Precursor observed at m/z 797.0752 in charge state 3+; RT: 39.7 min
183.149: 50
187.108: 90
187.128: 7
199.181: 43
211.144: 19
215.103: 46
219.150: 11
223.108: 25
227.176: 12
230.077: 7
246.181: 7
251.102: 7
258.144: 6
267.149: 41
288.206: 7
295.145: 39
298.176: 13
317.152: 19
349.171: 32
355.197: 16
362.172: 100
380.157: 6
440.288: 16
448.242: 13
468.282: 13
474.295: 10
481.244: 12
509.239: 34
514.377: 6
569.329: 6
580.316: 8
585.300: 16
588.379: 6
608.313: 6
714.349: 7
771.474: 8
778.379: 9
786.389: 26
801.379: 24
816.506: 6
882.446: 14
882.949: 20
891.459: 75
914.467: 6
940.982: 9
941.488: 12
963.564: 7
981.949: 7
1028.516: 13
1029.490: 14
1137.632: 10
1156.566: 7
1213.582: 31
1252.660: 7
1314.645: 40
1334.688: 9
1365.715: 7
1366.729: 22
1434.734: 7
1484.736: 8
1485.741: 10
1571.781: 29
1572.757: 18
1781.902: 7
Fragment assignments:
- 349.171: y3
- 448.242: y4
- 585.300: y5
- 714.349: y6
- 801.379: y7
- 914.467: y8
- 1028.516: y9
- 1156.566: y10
- 1213.582: y11
- 1314.645: y12
- 1484.736: y14
- 1571.781: y15
- 786.389: y15++
- 1781.902: y17
- 891.459: y17++
- 940.982: y18++
- 215.103: b2
- 362.172: b3
- 509.239: b4
- 608.313: b5
- 882.446: y17-H2O++
- 882.949: y17-NH3++
- 187.108: a2
- 481.244: a4
- 580.316: a5
- 183.149: PI-CO internal
- 211.144: PI internal
- 258.144: ISG internal
- 267.149: FF-CO internal
- 295.145: FF internal
- 298.176: PIS internal
- 355.197: PISG internal
- 468.282: PISGL internal
- 569.329: PISGLT internal
- 941.488: y18++ isotope
- 1485.741: y14 isotope
Match: DVFFVPISGLTGQNLSEHVSDK
Est. probability: 99%
Alternatives: nothing close
Modified residues: none | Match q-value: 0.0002 | Neutral mass: 2388.204 Da

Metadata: Experimental condition: organism: Plasmodium falciparum; strain: NF54; extract: streptavidin pull-down of biotinylated proteins; method: nanoLC-MS/MS Orbitrap Exploris 480 DDA positive mode. Proteolysis was carried out with trypsin. The fragmentation method was HCD.